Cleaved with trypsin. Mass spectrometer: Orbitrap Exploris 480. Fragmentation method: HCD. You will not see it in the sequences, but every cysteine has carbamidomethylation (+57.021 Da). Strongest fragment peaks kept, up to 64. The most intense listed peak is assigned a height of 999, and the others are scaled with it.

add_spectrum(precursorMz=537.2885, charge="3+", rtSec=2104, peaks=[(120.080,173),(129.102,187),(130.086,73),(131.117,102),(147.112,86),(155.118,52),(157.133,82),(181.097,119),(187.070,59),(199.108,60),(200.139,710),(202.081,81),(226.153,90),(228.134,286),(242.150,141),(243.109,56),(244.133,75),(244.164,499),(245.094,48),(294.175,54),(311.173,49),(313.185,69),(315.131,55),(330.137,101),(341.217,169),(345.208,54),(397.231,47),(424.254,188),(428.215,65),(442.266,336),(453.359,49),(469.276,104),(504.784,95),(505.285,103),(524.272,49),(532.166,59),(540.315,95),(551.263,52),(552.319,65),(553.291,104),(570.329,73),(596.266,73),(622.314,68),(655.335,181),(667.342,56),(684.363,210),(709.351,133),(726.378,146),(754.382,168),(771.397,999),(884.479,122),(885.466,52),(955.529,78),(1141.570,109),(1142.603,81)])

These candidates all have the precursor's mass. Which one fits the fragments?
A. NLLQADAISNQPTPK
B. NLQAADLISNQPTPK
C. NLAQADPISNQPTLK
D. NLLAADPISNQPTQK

Answer: A

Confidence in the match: 0.99
Peak labels:
129.102  y1-18
130.086  y1-17
147.112  y1
181.097  internal PT-18
187.070  internal AD
199.108  internal PT
200.139  a2
202.081  internal SN
226.153  y2-18
228.134  b2
242.150  internal LQ
243.109  internal NQ
244.164  y2
313.185  internal LQA
315.131  internal QAD
330.137  internal SNQ
341.217  b3
345.208  y3
424.254  y4-18
428.215  internal LQAD
442.266  y4
469.276  b4
540.315  b5
552.319  y5-18
553.291  y5-17
570.329  y5
655.335  b6
667.342  y6-17
684.363  y6
709.351  b7-17
726.378  b7
754.382  y7-17
771.397  y7
884.479  y8
955.529  y9
1141.570  y11